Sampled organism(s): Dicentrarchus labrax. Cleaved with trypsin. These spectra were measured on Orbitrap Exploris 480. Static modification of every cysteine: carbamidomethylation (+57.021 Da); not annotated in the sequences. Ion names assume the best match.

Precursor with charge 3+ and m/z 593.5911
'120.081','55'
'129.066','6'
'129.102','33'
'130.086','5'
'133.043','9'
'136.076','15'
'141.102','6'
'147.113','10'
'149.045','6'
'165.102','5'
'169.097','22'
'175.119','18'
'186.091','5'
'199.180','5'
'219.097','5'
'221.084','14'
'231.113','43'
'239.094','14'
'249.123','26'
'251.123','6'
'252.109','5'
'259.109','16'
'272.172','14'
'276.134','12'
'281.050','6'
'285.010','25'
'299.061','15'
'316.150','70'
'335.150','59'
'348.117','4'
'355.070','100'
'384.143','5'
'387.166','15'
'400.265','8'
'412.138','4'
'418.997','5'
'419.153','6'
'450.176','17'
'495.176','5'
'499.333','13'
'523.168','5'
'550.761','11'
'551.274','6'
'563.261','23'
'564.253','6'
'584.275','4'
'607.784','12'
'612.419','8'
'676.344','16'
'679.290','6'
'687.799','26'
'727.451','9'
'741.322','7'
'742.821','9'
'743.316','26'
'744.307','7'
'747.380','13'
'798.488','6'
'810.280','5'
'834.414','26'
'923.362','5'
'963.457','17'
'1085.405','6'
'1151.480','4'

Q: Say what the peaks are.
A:
175.119 y1
335.150 y2
450.176 y3
563.261 y4
676.344 y5
747.380 y6
834.414 y7
963.457 y8
550.761 y9²⁺
607.784 y11²⁺
687.799 y12²⁺
679.290 y12-NH3²⁺
742.821 y13-H2O²⁺
743.316 y13-NH3²⁺
259.109 b2-H2O
387.166 b3-H2O
1085.405 b10-H2O
249.123 a2
252.109 internal GGH
276.134 internal FQ
412.138 internal CGGH
120.081 imm. F
133.043 imm. C(cam)

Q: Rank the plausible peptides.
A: EFQCGGHESALLDCR (confidence 0.99)

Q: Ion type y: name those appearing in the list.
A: y1, y2, y3, y4, y5, y6, y7, y8, y9, y11 and y12.